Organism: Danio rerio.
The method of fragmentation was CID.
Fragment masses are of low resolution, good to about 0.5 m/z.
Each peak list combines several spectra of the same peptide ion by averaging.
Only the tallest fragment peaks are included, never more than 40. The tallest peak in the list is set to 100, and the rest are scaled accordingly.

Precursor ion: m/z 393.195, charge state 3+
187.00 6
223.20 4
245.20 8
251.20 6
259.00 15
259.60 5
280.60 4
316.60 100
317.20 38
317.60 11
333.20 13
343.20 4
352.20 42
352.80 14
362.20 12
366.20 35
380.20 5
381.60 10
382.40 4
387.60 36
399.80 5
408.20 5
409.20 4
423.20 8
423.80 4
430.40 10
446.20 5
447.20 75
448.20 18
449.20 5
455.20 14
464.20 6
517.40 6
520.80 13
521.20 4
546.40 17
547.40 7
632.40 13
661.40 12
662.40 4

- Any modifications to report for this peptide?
  No, none to report.

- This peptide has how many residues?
  It has 10 residues.

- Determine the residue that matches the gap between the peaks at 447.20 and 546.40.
  Observed 99.20, residue mass 99.07, matched to valine (V).

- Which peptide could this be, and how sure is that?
  HIEHDVNTGR, 99%

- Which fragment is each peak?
  223.20,a2
251.20,b2
316.60,b5^2+ or b8^3+
333.20,y3
352.20,a3
362.20,b3-H2O
366.20,b6^2+
380.20,b3
387.60,precursor-H2O^3+
399.80,y7^2+
423.20,b7^2+
447.20,y4
448.20,y4 isotope
464.20,y8^2+
517.40,b4
520.80,y9^2+
546.40,y5
547.40,y5 isotope
632.40,b5
661.40,y6
662.40,y6 isotope